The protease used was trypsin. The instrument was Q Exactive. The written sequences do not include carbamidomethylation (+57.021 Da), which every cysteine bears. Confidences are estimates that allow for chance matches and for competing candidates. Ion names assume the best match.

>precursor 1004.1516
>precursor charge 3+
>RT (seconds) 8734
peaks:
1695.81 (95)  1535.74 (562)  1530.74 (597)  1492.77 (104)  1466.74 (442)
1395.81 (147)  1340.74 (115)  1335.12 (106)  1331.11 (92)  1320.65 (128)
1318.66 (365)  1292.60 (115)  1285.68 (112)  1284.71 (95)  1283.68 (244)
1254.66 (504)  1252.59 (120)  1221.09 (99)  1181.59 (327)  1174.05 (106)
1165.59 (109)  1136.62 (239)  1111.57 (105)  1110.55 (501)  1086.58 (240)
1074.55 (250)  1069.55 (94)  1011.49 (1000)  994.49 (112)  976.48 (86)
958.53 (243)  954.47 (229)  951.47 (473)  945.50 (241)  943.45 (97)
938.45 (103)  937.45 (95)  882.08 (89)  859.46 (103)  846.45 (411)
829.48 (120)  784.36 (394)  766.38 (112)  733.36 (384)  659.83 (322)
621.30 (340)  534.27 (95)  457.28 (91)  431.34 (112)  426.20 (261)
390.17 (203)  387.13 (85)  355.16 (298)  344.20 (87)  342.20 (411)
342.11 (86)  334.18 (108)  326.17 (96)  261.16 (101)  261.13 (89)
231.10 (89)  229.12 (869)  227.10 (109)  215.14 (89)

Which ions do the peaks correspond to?
261.16 (y2), 534.27 (y4), 621.30 (y5), 784.36 (y6), 954.47 (y8), 1011.49 (y9), 1110.55 (y10), 1181.59 (y11), 1535.74 (y14), 1695.81 (y15), 261.13 (b2), 390.17 (b3), 733.36 (b6), 846.45 (b7), 945.50 (b8), 1074.55 (b9), 937.45 (y8-NH3), 326.17 (b3-CH4SO), 334.18 (int. GIY), 342.20 (int. LVE), 344.20 (int. PVF), 355.16 (int. PEQ), 387.13 (int. CPE), 426.20 (int. PEQA), 457.28 (int. PVFL), 938.45 (y8-NH3 iso1)

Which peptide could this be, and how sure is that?
IM(ox)EPVFLVEIQCPEQAVGGIYSCLNK (confidence 0.90)

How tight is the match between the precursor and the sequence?
The error is -10.6 ppm relative to the theoretical m/z of 1004.1623.

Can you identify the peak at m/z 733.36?
m/z 733.36 is due to b6, that is, the first 6 residues (IMEPVF), charge 1+.

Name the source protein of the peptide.
EEF2 (MEDL_37156, A0A8S3SSX2), residues 439 to 464; it is shared, with other genes numbering 1.